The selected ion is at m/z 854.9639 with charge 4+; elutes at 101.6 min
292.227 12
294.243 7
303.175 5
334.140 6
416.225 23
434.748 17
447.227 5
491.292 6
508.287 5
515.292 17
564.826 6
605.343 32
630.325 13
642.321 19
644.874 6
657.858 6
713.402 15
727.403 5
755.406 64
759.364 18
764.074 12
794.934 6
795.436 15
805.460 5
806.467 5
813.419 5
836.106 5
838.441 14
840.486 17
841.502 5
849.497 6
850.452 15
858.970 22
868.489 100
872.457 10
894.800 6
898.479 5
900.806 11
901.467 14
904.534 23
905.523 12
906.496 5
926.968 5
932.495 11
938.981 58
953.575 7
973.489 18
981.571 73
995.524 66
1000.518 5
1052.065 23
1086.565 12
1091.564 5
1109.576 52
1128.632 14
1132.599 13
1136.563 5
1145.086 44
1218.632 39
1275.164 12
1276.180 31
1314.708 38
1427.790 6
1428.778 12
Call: LRDQELILFADLLC[Carbamidomethyl]QYHRLDVSLPFVSR, 0.99
Calculated monoisotopic mass: 3415.8075 Da
Precursor mass error: +5.6 ppm
Matched intensity: 70%
Protein: Mediator of DNA damage checkpoint protein 1 (MDC1, Q14676)
Position in protein: 115-142
Order taken from the database: L1-E5, R18-D20, S22-L23, F25-R28
Fragment matches:
mz,ion
303.175,y5(2+)
334.140,int(FAD)
434.748,b7(2+)
447.227,int(LFAD)
491.292,b8(2+)
508.287,y4
564.826,b9(2+)
605.343,y5
642.321,b5
644.874,y11(2+)
657.858,b11(2+)
713.402,y12(2+)
755.406,b6
794.934,y13(2+)
805.460,y7
806.467,y7 isotope
838.441,b20(3+)
850.452,y21(3+)
858.970,y14(2+)
868.489,b7
904.534,y8
938.981,y15(2+)
953.575,a8
981.571,b8
995.524,y16(2+)
1052.065,y17(2+)
1109.576,y18(2+)
1128.632,b9
1145.086,y19(2+)
1218.632,y20(2+)
1275.164,y21(2+)
1314.708,b11
1427.790,b12

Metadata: Origin (species): Homo sapiens. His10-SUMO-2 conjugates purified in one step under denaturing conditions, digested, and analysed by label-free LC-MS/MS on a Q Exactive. Recorded for this sample: strain: U2OS; treatment: hydroxyurea; time: 2 h; extract: His10-SUMO-2 conjugate purification (denaturing). The protease used was trypsin. Dissociation method: HCD.